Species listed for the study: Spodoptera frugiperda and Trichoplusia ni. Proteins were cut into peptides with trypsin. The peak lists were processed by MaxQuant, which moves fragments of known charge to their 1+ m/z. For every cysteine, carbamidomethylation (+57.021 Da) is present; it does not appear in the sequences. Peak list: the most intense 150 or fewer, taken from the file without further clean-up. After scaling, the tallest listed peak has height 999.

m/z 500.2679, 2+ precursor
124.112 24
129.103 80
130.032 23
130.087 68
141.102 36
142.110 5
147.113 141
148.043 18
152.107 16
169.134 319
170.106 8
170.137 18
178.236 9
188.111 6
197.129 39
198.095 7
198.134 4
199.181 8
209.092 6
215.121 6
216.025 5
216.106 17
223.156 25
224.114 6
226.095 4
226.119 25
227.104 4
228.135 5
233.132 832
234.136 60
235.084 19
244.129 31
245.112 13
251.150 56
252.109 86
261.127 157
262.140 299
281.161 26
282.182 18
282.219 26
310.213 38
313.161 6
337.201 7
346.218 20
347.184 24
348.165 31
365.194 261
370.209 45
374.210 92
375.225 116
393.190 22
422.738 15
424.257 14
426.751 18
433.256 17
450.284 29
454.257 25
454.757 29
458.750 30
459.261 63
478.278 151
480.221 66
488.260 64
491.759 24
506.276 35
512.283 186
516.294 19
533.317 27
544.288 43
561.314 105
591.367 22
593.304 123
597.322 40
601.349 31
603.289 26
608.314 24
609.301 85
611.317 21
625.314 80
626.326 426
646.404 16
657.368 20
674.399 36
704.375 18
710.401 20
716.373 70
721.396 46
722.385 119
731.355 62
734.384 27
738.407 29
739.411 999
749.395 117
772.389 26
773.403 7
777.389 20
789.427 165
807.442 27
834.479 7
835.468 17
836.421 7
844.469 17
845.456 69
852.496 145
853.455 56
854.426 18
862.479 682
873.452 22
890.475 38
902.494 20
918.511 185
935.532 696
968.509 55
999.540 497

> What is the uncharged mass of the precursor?
It comes to 998.521 Da, via (m/z − 1.00728) × 2.

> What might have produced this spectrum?
M[+15.9949]IINHIDK (0.99)

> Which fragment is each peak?
y1-H2O	129.103
y1-NH3	130.087
y1	147.113
b2-CH4SO	197.129
b2-CH4SO isotope	198.134
int. HI-CO	223.156
int. NH-CO	224.114
int. IN	228.135
a2	233.132
a2 isotope	234.136
y2-H2O	244.129
y2-NH3	245.112
int. HI	251.150
int. NH	252.109
b2	261.127
y2	262.140
b3-CH4SO	310.213
b5++	313.161
a3	346.218
int. INH	365.194
y6++	370.209
b3	374.210
y3	375.225
b4-CH4SO	424.257
y7++	426.751
int. IINH	478.278
int. NHID	480.221
b4	488.260
prec-NH3++	491.759
y4	512.283
b5-CH4SO	561.314
a5	597.322
y5-H2O	608.314
y5-NH3	609.301
b5	625.314
y5	626.326
b6-CH4SO	674.399
y6-H2O	721.396
y6-NH3	722.385
y6	739.411
b7-CH4SO	789.427
y7-H2O	834.479
y7-NH3	835.468
y7	852.496

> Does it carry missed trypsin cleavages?
It has none.